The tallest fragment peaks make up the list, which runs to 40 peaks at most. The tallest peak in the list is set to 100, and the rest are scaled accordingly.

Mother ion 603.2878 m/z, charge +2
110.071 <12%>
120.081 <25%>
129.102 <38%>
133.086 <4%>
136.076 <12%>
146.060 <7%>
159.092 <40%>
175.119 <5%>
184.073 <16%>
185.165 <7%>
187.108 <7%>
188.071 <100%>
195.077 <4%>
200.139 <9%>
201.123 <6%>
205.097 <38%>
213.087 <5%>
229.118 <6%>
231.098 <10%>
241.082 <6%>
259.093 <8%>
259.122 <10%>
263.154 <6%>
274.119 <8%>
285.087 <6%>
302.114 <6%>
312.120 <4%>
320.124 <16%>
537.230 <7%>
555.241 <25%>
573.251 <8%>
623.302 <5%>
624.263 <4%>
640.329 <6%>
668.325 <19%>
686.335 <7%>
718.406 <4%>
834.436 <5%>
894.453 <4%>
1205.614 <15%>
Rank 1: EEAKDLLSDW, 99%
Modified residues: none
Calculated monoisotopic mass: 1204.5612 Da
Precursor error: -0.1 ppm
Share of listed intensity explained: 35%
Taxon: Homo sapiens
Measured neutral mass: 1204.561 Da
Order not fixed by the main ion series: A3-D5, L7-S8
Identified fragments: 159.092 [imm. W]; 205.097 [y1]; 231.098 [a2]; 241.082 [b2-H2O]; 259.093 [b2]; 302.114 [y2-H2O]; 312.120 [b3-H2O]; 320.124 [y2]; 555.241 [b5-H2O]; 573.251 [b5]; 668.325 [b6-H2O]; 686.335 [b6]

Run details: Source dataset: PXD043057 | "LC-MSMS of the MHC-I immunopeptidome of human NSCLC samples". The analysed material came from Homo sapiens. Sample details: material: lung tumor tissue; clinical group: non-small cell lung carcinoma; extract: MHC class I immunoprecipitation (W6/32), eluted peptides. There was no protease digestion in this experiment. Which instrument? orbitrap.